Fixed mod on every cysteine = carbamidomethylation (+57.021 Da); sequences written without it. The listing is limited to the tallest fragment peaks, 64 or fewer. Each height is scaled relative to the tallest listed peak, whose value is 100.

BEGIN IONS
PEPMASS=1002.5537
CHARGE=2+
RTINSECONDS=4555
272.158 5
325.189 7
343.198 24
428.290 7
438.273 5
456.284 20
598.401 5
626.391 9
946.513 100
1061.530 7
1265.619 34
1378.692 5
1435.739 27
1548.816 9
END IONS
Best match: GITAILGIGFDPGVVNAYAR, high
PTMs: none
Calculated mass: 2003.0840 Da
Cleavages seen: 8 of 19
Protein: Saccharopine dehydrogenase family protein (BruAb1_0361, Q57F24)
Position in protein: 142-161
Precursor neutral mass: 2003.093 Da
Stretches of unproven order: G1-T3, G9-F10, P12-R20
Ion assignments: {"272.158": "b3", "325.189": "b4-H2O", "343.198": "b4", "438.273": "b5-H2O", "456.284": "b5", "626.391": "b7", "946.513": "y9", "1061.530": "y10", "1265.619": "y12", "1378.692": "y13", "1435.739": "y14", "1548.816": "y15"}

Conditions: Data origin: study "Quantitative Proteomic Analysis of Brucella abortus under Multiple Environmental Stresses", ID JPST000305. The origin of the sample is Brucella abortus. Cells were washed, sonicated in lysis buffer, then proteins were reduced, alkylated and trypsin-digested in solution. Nano-LC C18, 195 min gradient, Q Exactive HF, data-dependent top-15 HCD, label-free quantification with Proteome Discoverer/SEQUEST. Enzymatic digestion was performed using trypsin.